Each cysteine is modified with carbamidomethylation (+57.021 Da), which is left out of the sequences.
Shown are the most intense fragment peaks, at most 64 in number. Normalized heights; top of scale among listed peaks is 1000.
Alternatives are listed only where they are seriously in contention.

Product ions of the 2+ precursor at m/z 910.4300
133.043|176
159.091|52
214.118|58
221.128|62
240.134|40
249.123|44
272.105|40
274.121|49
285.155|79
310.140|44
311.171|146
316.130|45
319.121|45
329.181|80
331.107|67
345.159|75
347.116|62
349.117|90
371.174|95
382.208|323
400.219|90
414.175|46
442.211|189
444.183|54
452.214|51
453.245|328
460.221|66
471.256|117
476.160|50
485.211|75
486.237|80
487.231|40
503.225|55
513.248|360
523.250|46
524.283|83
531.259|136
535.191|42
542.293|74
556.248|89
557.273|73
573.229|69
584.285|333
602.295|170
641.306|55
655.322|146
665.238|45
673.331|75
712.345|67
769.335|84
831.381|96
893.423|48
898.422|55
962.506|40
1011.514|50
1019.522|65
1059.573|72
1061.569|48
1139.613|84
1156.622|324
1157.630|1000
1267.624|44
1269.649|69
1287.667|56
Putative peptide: TSCWEPPSGTDVDKLK
Conf.: 0.90
Precursor mass error: -0.2 ppm
Share of listed intensity explained: 14%
Cleavages seen: 5 of 15
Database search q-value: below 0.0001
Protein match: Peptidyl-prolyl cis-trans isomerase (SMACR_08818, A0A8S8ZGL9)
Residues: 42-57
Observed mass: 1818.845 Da
Residues the ladder does not order: T1-C3, S8-K16
Fragment ions:
133.043 imm(C(cam))
159.091 imm(W)
331.107 b3-H2O
349.117 b3
535.191 b4
962.506 y9
1059.573 y10
1139.613 y11-NH3
1156.622 y11

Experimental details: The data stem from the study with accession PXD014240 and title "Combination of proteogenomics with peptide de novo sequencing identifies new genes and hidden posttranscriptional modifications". Sample organism: Sordaria macrospora. Experimental condition: strain: R19027 (wild type); genotype: wild type; genome: PRJNA391581; material: mycelium; time: 7 days; medium: BMM liquid medium; method: trypsin digestion, pH 8. The protein sample was treated with trypsin for digestion.